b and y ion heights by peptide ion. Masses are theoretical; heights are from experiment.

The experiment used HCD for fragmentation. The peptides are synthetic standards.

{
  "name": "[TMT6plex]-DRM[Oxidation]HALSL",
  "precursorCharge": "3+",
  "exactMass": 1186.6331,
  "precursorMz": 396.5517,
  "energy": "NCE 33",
  "msms": [[428.72,100,"b5 2+"],[393.20,82,"b4 2+"],[132.10,43,"y1"],[219.13,39,"y2"],[485.26,37,"b6 2+"],[528.78,14,"b7 2+"],[110.07,5,"immonium H"],[324.67,5,"b3 2+"],[251.15,3,"b2 2+"],[345.20,3,"b1"],[501.30,2,"b2"],[785.39,1,"b4"],[856.43,1,"b5"]]
}

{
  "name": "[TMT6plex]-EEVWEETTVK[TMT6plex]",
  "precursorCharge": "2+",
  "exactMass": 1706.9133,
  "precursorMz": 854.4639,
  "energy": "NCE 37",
  "msms": [[488.26,100,"b2"],[376.28,62,"y1"],[587.32,58,"b3"],[359.21,34,"b1"],[902.45,29,"b5"],[773.40,24,"b4"],[1031.49,23,"b6"],[475.34,21,"y2"],[677.44,21,"y4"],[1121.60,19,"y7"],[576.39,18,"y3"],[935.52,18,"y6"],[806.48,15,"y5"],[1132.54,11,"b7"],[1220.67,6,"y8"],[1233.58,5,"b8"],[1332.65,3,"b9"],[1349.71,3,"y9"]]
}

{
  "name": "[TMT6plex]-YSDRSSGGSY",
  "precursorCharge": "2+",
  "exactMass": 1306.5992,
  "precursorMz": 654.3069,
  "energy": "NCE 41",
  "msms": [[595.29,100,"b3"],[713.32,80,"y7"],[182.08,59,"y1"],[915.38,49,"y9"],[269.11,34,"y2"],[393.23,33,"b1"],[480.27,25,"b2"],[563.77,23,"b9 2+"],[828.35,11,"y8"],[520.25,10,"b8 2+"],[419.72,6,"b5 2+"],[1039.50,4,"b8"],[463.23,3,"b6 2+"],[491.74,3,"b7 2+"]]
}

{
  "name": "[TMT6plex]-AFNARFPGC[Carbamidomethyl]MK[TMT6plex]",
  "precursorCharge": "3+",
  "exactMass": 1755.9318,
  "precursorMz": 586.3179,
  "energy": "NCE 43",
  "msms": [[376.28,100,"y1"],[562.32,90,"b3"],[821.42,81,"y5"],[301.21,72,"b1"],[724.37,58,"y4"],[448.28,55,"b2"],[395.23,50,"b5 2+"],[633.36,50,"b4"],[507.32,42,"y2"],[667.35,26,"y3"],[411.21,15,"y5 2+"],[968.49,14,"y6"],[728.87,11,"y10 2+"],[545.80,5,"b8 2+"],[598.32,5,"y8 2+"],[789.46,5,"b5"],[517.29,4,"b7 2+"],[625.82,4,"b9 2+"],[691.34,4,"b10 2+"],[334.18,3,"y3 2+"]]
}

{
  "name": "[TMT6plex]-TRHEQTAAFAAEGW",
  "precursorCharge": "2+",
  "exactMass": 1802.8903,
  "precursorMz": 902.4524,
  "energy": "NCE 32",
  "msms": [[671.86,100,"b10 2+"],[636.34,72,"b9 2+"],[771.90,72,"b12 2+"],[707.38,65,"b11 2+"],[562.80,54,"b8 2+"],[800.41,37,"b13 2+"],[527.29,21,"b7 2+"],[262.12,16,"y2"],[205.10,11,"y1"],[1124.60,8,"b8"],[753.42,6,"b4"],[1342.71,6,"b10"],[1271.67,5,"b9"],[881.48,4,"b5"],[1053.56,4,"b7"],[391.16,3,"y3"],[462.20,3,"y4"],[487.32,3,"b2"],[1413.74,3,"b11"],[331.22,2,"b1"],[533.24,2,"y5"],[624.38,2,"b3"],[680.30,2,"y6"]]
}

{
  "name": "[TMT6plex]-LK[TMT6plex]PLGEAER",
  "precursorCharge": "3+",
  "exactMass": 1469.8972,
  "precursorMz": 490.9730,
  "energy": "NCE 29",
  "msms": [[648.90,100,"b8 2+"],[548.86,63,"b6 2+"],[350.76,54,"b2 2+"],[175.12,44,"y1"],[584.38,40,"b7 2+"],[771.40,31,"y7"],[564.83,25,"y8 2+"],[375.20,20,"y3"],[455.83,16,"b4 2+"],[343.25,8,"b1"],[484.34,7,"b5 2+"],[561.26,6,"y5"],[386.20,3,"y7 2+"],[399.29,2,"b3 2+"],[674.35,2,"y6"],[700.51,2,"b2"]]
}

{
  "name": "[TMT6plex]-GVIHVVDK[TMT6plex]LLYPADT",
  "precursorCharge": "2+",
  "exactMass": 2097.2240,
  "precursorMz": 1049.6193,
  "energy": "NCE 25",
  "msms": [[848.53,100,"b11 2+"],[990.09,41,"b14 2+"],[767.00,29,"b10 2+"],[949.57,10,"b7"],[710.46,9,"b9 2+"],[403.18,7,"y4"],[1149.67,7,"y8"],[566.25,6,"y5"],[932.58,6,"b13 2+"],[834.54,5,"b6"],[499.34,4,"b3"],[653.92,4,"b8 2+"],[735.47,4,"b5"],[386.26,3,"b2"],[636.40,3,"b4"],[1532.99,3,"b10"],[1696.06,3,"b11"],[897.06,2,"b12 2+"],[1363.77,2,"y10"],[1462.84,2,"y11"],[1599.89,2,"y12"],[1264.70,1,"y9"]]
}

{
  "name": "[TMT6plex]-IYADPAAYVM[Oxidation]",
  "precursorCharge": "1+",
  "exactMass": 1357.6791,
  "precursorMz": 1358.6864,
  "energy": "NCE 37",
  "msms": [[692.38,100,"b4"],[343.25,30,"b1"],[506.32,28,"b2"],[577.35,17,"b3"],[860.47,16,"b6"],[931.51,14,"b7"],[789.43,6,"b5"],[1094.57,5,"b8"],[166.05,2,"y1"],[265.12,2,"y2"]]
}

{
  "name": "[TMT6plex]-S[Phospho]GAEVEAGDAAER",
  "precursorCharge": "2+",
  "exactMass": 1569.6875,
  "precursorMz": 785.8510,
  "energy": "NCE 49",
  "msms": [[175.12,100,"y1"],[446.24,80,"y4"],[654.27,14,"b4"],[689.32,11,"y7"],[397.17,8,"b1"],[304.16,7,"y2"],[375.20,7,"y3"],[525.23,6,"b3"],[618.28,4,"y6"],[753.34,4,"b5"],[561.26,3,"y5"],[818.36,3,"y8"],[917.43,3,"y9"],[882.38,2,"b6"]]
}

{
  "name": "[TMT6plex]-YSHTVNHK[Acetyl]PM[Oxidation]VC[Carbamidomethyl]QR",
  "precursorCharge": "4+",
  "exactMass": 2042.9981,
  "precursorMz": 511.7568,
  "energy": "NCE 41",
  "msms": [[175.12,100,"y1"],[480.27,48,"b2"],[534.77,37,"b7 2+"],[562.28,31,"y4"],[393.23,27,"b1"],[931.48,22,"b6"],[359.69,19,"b4 2+"],[463.21,17,"y3"],[806.36,16,"y6"],[617.32,15,"b3"],[817.44,15,"b5"],[309.17,14,"b3 2+"],[466.25,13,"b6 2+"],[718.37,11,"b4"],[303.18,10,"y2"],[709.31,10,"y5"],[403.69,6,"y6 2+"],[413.55,6,"b8 3+"]]
}